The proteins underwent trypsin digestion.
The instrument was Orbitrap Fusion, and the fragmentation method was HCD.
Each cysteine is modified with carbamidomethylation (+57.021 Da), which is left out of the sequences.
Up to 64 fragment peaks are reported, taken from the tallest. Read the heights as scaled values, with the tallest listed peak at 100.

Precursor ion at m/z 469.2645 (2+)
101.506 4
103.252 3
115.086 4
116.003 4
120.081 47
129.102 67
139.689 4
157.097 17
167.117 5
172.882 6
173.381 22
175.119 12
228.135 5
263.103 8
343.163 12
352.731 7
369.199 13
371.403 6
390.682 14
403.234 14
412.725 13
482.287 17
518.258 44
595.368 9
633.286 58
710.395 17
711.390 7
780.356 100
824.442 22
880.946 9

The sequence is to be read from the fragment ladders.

The precursor's neutral mass is 936.514 Da, given m/z 469.2645 and charge 2+.

y ions, from the C-terminus, starting at water plus a proton (19.018):
y1 175.119: +156.101 = R
y3 369.199: +194.080 = a gap that may be G + H (this step gives no order)
y4 482.287: +113.088 = L/I
y5 595.368: +113.081 = L/I
y6 710.395: +115.027 = D
y7 824.442: +114.047 = N
The gap from the last y ion to the whole peptide (MH+) is 113.08, which corresponds to L/I

b series (read from the N-terminus; start 1.007, a proton):
b2 228.135: +227.128 = a gap that may be A + R, or L/I + N, or Q + V (this step gives no order)
b3 343.163: +115.028 = D

Reading, N- to C-terminus: LNDLL(194.080 Da)R (unresolved stretches are given as masses). L = Leu or Ile.

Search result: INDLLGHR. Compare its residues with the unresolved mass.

GH weighs 194.080, for the gap of 194.080.
Its calculated mass is 936.514 Da, and the precursor gives 936.514.

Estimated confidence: 99%
Interpreted peaks:
y_1: 175.119
y_3: 369.199
y_4: 482.287
y_5: 595.368
y_6: 710.395
y_7: 824.442
y_7++: 412.725
b_2: 228.135
b_3: 343.163